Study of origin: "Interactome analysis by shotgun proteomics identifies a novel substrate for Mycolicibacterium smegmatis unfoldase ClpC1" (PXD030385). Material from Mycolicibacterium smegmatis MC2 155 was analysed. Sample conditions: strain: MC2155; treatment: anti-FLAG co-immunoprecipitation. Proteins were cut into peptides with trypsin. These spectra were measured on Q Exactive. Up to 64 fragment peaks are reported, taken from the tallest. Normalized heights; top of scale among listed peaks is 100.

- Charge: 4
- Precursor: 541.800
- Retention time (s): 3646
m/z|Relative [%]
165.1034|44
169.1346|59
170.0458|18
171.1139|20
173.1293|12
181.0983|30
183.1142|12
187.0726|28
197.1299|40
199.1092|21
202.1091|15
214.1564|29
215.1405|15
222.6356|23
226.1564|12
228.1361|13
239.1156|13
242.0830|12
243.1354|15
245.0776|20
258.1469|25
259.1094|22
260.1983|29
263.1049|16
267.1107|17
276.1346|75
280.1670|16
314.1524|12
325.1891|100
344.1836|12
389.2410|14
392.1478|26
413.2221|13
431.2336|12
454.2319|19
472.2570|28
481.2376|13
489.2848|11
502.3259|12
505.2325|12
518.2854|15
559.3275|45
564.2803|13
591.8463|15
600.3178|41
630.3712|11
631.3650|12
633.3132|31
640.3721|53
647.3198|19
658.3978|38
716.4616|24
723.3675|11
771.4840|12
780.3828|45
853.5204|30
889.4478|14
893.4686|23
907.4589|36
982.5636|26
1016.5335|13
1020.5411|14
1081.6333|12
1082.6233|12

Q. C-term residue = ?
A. Lysine, symbol K.

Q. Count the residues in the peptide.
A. 19 residues.

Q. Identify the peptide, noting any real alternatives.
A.
  FQPVQVGEPTVEHTIEILK (confidence 0.99)

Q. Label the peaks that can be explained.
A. {"325.1891": "internal QPV", "276.1346": "b2", "640.3721": "y11^2", "600.3178": "b5", "853.5204": "y7", "260.1983": "y2", "472.2570": "b4", "982.5636": "y8", "716.4616": "y6", "259.1094": "b2-NH3", "591.8463": "y10^2", "564.2803": "internal PTVEH", "502.3259": "y4", "344.1836": "internal TIE", "1081.6333": "y9", "631.3650": "y11-H2O^2"}

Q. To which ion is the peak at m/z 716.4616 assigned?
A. The ion y6 gives the peak at m/z 716.4616; it corresponds to the last 6 residues (TIEILK), charge 1+.

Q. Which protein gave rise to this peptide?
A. ATP-dependent Clp protease ATP-binding subunit ClpC1 (clpC1, A0R574), residues 342 to 360.

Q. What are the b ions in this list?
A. b2, b4 and b5.

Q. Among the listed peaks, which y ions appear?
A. y2, y4, y6, y7, y8, y9, y10 and y11.